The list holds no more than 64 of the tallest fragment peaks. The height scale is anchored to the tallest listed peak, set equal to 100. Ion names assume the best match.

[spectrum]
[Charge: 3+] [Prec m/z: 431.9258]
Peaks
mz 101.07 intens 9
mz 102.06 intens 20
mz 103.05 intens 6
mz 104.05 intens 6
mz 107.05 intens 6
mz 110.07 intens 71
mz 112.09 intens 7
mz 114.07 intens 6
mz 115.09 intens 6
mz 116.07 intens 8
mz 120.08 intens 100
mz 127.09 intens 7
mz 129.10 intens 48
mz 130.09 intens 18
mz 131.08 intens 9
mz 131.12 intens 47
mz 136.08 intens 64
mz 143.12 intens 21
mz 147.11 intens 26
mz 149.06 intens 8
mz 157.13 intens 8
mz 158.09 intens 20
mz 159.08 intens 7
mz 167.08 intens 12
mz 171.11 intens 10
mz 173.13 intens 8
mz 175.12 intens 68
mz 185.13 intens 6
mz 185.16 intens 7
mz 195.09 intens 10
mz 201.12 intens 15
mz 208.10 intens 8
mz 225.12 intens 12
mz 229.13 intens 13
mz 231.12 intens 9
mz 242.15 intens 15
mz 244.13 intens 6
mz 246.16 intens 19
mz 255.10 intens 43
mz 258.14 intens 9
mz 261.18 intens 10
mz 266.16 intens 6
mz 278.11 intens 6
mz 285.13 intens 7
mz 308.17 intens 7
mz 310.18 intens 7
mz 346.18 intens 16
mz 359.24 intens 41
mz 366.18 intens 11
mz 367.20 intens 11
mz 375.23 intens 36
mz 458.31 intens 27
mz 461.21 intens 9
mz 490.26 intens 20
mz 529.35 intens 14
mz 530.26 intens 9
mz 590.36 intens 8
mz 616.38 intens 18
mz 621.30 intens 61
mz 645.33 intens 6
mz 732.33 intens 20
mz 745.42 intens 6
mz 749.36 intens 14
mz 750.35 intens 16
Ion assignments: 175.12: y1, 246.16: y2, 359.24: y3, 458.31: y4, 529.35: y5, 616.38: y6, 745.42: y7, 266.16: b2, 158.09: y1-NH3, 229.13: y2-NH3, 258.14: int SAV, 308.17: int HGL, 102.06: imm. E, 110.07: imm. H, 112.09: imm. R-NH3
Proposed sequence: KHGLLESAVLAR (prob. 99%)
Mods: none
Monoisotopic mass: 1292.7565 Da
Error: -0.7 ppm
Backbone bonds with an ion: 8 of 11
Protein's organism: Rattus norvegicus
Observed mass: 1292.756 Da

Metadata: Sample source (organism): Rattus norvegicus. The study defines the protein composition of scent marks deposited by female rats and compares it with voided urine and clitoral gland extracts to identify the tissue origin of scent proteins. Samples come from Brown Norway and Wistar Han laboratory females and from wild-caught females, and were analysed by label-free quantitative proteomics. Sample conditions: method: nanoLC-MS/MS, data-dependent acquisition, label-free. Protease: trypsin.